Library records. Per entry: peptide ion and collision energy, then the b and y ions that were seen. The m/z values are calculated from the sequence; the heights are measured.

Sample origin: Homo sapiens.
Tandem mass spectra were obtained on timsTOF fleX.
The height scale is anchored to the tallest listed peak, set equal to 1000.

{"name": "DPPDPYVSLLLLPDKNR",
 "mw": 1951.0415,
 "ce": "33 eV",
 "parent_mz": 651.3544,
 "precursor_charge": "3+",
 "peaks": [[821.962, 350, "y14++"], [870.488, 1000, "y15++"], [968.589, 521, "y8"], [984.467, 147, "b9"], [1097.551, 245, "b10"], [1168.705, 393, "y10"]]}

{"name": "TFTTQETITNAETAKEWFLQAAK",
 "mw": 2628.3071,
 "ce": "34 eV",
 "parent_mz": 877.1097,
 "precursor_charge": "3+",
 "peaks": [[854.439, 585, "y15++"], [910.981, 396, "y16++"], [922.452, 559, "b8"], [961.505, 378, "y17++"], [992.520, 108, "y8"], [1023.499, 369, "b9"], [1026.026, 1000, "y18++"], [1090.055, 369, "y19++"], [1140.579, 838, "y20++"], [1191.652, 802, "y10"], [1292.700, 288, "y11"]]}

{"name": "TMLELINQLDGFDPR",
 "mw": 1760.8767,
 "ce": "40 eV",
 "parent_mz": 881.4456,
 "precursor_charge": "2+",
 "peaks": [[591.289, 269, "y5"], [819.400, 269, "y7"], [943.492, 394, "b8"], [947.458, 314, "y8"], [1056.576, 577, "b9"], [1061.501, 1000, "y9"], [1171.603, 303, "b10"], [1174.585, 411, "y10"]]}

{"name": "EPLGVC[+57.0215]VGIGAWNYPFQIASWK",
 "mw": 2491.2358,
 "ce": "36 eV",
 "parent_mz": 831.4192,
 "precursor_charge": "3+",
 "peaks": [[784.388, 57, "y13++"], [869.441, 137, "y15++"], [879.472, 65, "y7"], [925.481, 194, "b9"], [976.525, 1000, "y8"], [982.503, 323, "b10"], [998.991, 89, "y17++"], [1053.540, 186, "b11"], [1139.588, 132, "y9"]]}

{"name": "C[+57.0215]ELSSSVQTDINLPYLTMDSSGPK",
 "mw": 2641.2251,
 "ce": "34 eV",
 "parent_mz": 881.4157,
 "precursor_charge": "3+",
 "peaks": [[590.278, 392, "y6"], [598.287, 149, "y11++"], [822.366, 487, "y8"], [876.430, 135, "y16++"], [891.388, 635, "b8"], [935.450, 946, "y9"], [940.459, 149, "y17++"], [989.993, 595, "y18++"], [992.435, 1000, "b9"], [1098.514, 378, "y10"], [1107.462, 406, "b10"], [1120.541, 135, "y21++"], [1195.566, 297, "y11"]]}

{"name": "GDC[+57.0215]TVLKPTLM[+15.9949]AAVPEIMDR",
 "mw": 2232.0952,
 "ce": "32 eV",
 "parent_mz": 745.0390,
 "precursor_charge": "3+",
 "peaks": [[730.368, 955, "y13++"], [760.366, 418, "y6"], [774.381, 761, "b7"], [859.434, 448, "y7"], [900.492, 716, "y16++"], [930.471, 746, "y8"], [951.015, 1000, "y17++"], [972.482, 164, "b9"], [1001.508, 761, "y9"], [1085.566, 687, "b10"]]}

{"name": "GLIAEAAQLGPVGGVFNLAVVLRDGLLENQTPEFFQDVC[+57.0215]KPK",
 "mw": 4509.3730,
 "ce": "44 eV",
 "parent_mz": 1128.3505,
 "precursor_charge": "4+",
 "peaks": [[812.395, 383, "y13++"], [867.493, 433, "b9"], [869.417, 183, "y14++"], [924.515, 183, "b10"], [1021.568, 183, "b11"], [1120.636, 533, "b12"], [1209.679, 1000, "b25++"]]}

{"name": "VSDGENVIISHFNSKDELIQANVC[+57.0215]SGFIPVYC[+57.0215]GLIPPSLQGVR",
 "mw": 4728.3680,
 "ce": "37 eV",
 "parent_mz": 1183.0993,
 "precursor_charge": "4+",
 "peaks": [[828.451, 374, "y15++"], [853.489, 153, "y8"], [966.573, 1000, "y9"], [1030.553, 511, "y19++"], [1049.526, 298, "b19++"], [1110.569, 191, "y20++"], [1136.679, 244, "y11"]]}